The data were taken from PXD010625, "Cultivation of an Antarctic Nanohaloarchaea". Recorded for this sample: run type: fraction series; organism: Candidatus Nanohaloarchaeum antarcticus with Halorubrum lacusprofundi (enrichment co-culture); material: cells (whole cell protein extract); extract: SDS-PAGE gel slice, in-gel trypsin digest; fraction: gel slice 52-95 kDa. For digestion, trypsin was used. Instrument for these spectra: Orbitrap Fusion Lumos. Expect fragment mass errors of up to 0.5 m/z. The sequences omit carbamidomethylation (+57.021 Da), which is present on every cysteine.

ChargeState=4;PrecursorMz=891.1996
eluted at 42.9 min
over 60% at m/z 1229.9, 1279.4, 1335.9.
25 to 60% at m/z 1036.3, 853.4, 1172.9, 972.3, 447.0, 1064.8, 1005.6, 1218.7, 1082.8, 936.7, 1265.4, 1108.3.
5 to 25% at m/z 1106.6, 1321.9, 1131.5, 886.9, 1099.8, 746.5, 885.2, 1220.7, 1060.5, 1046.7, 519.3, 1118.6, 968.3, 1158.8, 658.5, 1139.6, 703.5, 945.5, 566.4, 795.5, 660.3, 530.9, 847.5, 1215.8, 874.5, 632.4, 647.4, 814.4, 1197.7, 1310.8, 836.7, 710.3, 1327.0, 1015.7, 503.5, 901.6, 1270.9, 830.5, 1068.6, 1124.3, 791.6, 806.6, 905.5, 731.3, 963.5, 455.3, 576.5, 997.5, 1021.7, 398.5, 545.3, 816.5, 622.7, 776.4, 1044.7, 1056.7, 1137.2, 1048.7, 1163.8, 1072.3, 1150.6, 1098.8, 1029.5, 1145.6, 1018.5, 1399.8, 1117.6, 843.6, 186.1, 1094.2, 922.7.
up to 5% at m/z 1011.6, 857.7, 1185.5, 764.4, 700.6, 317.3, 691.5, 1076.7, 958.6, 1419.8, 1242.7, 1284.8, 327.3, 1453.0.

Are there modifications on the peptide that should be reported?
No reportable modification.

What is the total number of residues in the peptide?
A total of 34 residues.

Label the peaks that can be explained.
b24++ 1229.9
b25++ 1279.4
b26++ 1335.9
b20++ 1036.3
b25+++ 853.4
b23++ 1172.9
b19++ 972.3
y8++ 447.0
b21++ 1064.8
y9+ 1005.6
y11+ 1218.7
b31+++ 1082.8
b18++ 936.7
b22++ 1108.3
b32+++ 1106.6
b11+ 1131.5
parent-H2O++++ 886.9
y14++ 746.5
b24-H2O++ 1220.7
b10+ 1060.5
y28+++ 968.3
y6+ or b13++ 658.5
b33+++ 1139.6
b9+ 945.5
b11++ 566.4
y7+ 795.5
b6+ 660.3
b10++ 530.9
y8-H2O+ 874.5
b16++ 836.7
b21+++ 710.3
b26-H2O++ or b26-NH3++ 1327.0
y9++ 503.5
b8+ 830.5
y21++ 1124.3
b7+ 731.3
y7++ 398.5
y3+ 317.3
b28++ 1453.0

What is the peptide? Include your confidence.
ADRDSDAVDDALASLREAAQGSENVIPHIIDAVK
Estimated confidence: 99%

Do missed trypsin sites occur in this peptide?
Total missed: 2 (after R3 and R16).